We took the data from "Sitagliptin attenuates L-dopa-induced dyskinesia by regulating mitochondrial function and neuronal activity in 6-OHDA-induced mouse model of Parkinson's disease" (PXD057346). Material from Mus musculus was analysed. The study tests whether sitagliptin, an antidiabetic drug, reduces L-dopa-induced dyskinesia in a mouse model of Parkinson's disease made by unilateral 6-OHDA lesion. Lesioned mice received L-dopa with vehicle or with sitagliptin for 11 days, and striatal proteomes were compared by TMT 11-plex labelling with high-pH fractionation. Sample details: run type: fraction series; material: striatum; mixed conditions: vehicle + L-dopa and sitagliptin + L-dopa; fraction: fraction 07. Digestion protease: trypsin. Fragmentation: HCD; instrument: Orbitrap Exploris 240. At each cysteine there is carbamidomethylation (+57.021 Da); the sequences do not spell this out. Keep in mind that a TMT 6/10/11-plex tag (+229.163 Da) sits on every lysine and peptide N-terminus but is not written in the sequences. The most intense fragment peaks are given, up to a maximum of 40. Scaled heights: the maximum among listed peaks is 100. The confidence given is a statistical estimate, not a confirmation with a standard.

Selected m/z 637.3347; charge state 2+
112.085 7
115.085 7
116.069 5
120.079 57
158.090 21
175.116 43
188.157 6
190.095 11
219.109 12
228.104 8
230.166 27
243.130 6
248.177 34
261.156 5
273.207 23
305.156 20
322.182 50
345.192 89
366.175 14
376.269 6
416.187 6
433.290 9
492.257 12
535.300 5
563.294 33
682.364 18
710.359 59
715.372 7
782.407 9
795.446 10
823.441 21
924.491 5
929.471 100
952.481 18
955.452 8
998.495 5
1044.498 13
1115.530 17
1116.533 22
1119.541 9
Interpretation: N[Deamidated]FAFLEFR [very strong, 99%]
PTMs: deamidation on N1
Molecular formula: C59[13C]4H89N12[15N]O15
Theoretical neutral mass: 1272.6706 Da
Matched intensity: 77%
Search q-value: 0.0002
Source protein: Splicing factor U2AF 65 kDa subunit (U2af2, P26369)
Position in protein: 196-203
Neutral mass: 1272.655 Da
Order not shown by the fragments: none
Assignments:
112.085 7 imm(R-NH3)
115.085 7 unassigned
116.069 5 unassigned
120.079 57 imm(F)
158.090 21 y1-NH3
175.116 43 y1
188.157 6 unassigned
190.095 11 unassigned
219.109 12 int. FA
228.104 8 unassigned
230.166 27 tag ion
243.130 6 int. LE
248.177 34 unassigned
261.156 5 int. FL
273.207 23 unassigned
305.156 20 y2-NH3
322.182 50 y2
345.192 89 b1
366.175 14 int. FAF
376.269 6 unassigned
416.187 6 unassigned
433.290 9 unassigned
492.257 12 b2
535.300 5 a3
563.294 33 b3
682.364 18 a4
710.359 59 b4
715.372 7 unassigned
782.407 9 y6
795.446 10 a5
823.441 21 b5
924.491 5 a6
929.471 100 y7
952.481 18 b6
955.452 8 unassigned
998.495 5 unassigned
1044.498 13 unassigned
1115.530 17 unassigned
1116.533 22 unassigned
1119.541 9 unassigned